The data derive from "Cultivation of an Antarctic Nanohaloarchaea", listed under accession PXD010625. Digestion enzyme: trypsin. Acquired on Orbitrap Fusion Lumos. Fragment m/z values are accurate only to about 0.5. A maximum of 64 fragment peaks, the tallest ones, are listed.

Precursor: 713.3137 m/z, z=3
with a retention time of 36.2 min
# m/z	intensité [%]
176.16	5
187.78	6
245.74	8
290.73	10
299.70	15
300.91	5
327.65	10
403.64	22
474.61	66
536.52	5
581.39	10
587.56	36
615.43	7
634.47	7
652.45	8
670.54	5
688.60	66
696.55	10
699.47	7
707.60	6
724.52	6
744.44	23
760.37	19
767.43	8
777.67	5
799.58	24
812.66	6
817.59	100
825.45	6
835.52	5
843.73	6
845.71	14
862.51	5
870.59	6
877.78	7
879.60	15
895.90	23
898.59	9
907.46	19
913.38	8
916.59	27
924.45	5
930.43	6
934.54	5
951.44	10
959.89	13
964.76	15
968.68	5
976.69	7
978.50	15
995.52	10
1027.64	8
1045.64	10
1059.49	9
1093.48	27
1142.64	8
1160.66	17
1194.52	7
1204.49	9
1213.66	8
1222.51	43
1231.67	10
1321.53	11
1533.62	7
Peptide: YYAGC(cam)EYADEVETLAIDR
Match probability: 90%
Mods: carbamidomethylation on C5; Elemental formula: C93H136N22O34S; Theoretical neutral mass: 2136.9310 Da; Error: -5.5 ppm; Intensity explained: 61%; Cleavages seen: 10 of 17; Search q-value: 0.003; Neutral mass: 2136.919 Da; Order taken from the database: Y1-C5, A15-R18
Peak labels: 474.61 -> y4 | 587.56 -> y5 | 615.43 -> b5 | 652.45 -> b11-H2O^2 | 670.54 -> y6-H2O | 688.60 -> y6 | 707.60 -> parent-H2O^3 | 744.44 -> b6 | 767.43 -> b13-H2O^2 | 799.58 -> y7-H2O | 817.59 -> y7 | 898.59 -> y8-H2O | 907.46 -> b7 | 916.59 -> y8 | 978.50 -> b8 | 1027.64 -> y9-H2O | 1045.64 -> y9 | 1093.48 -> b9 | 1160.66 -> y10 | 1204.49 -> b10-H2O | 1222.51 -> b10 | 1231.67 -> y11 | 1321.53 -> b11 | 1533.62 -> b13-H2O